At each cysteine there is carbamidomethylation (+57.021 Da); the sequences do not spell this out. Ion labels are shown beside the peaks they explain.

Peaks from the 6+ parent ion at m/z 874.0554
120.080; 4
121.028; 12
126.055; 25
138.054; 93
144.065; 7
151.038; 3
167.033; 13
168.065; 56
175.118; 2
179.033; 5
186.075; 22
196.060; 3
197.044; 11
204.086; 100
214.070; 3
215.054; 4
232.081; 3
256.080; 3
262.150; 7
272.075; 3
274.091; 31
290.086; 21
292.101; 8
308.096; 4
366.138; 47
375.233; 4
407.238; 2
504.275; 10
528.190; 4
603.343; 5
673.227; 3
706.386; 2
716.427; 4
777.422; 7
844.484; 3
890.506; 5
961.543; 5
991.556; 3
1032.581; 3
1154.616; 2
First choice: no confident match
Observed mass: 5238.289 Da

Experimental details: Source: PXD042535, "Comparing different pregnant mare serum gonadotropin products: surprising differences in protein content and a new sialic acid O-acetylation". Sample origin: Equus caballus. Experimental condition: material: pregnant mare serum gonadotropin product; product: company A. Digestion enzyme: trypsin. Data were collected on Q Exactive.